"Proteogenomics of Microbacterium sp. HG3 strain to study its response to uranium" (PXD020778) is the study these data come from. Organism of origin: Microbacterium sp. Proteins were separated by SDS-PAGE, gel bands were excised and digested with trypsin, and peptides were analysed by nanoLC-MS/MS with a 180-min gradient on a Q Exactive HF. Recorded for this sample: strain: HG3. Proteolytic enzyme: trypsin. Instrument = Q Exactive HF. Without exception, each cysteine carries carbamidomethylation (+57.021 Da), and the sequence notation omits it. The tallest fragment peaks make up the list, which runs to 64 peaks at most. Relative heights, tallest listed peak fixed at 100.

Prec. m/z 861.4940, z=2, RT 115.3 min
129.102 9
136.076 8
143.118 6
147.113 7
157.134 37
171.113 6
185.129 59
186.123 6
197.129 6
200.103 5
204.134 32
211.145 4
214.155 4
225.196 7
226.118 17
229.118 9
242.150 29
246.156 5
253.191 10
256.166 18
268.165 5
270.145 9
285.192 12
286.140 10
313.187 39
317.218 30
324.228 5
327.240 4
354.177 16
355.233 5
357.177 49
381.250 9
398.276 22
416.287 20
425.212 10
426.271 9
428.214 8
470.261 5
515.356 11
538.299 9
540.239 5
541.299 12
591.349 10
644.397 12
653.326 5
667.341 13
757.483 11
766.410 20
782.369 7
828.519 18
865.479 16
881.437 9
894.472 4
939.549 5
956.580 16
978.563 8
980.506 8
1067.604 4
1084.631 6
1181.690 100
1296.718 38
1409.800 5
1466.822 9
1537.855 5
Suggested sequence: ALAGLDPQQALEVVLGK, 99%
Molecular formula: C77H132N20O24 | Theoretical neutral mass: 1720.9723 Da | Precursor mass error: +0.6 ppm | Cleavages seen: 15 of 16 | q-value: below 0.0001 | Measured neutral mass: 1720.973 Da | Residues the ladder does not order: A1-L2
Labelled peaks: 129.102 y1-18, 143.118 GL-28 internal, 147.113 y1, 157.134 a2, 171.113 GL internal, 185.129 b2, 186.123 y2-18, 200.103 QA internal, 204.134 y2, 226.118 PQ internal, 229.118 LD internal, 242.150 LAG internal, 256.166 b3, 285.192 a4, 286.140 GLD internal, 313.187 b4, 317.218 y3, 354.177 PQQ internal, 355.233 LAGL internal, 357.177 AGLD internal, 398.276 y4-18, 416.287 y4, 425.212 PQQA internal, 426.271 b5, 515.356 y5, 538.299 PQQAL internal, 541.299 b6, 591.349 y11^2+, 644.397 y6, 667.341 PQQALE internal, 757.483 y7, 766.410 b8, 828.519 y8, 894.472 b9, 939.549 y9-17, 956.580 y9, 1067.604 y10-17, 1084.631 y10, 1181.690 y11, 1296.718 y12, 1409.800 y13, 1466.822 y14, 1537.855 y15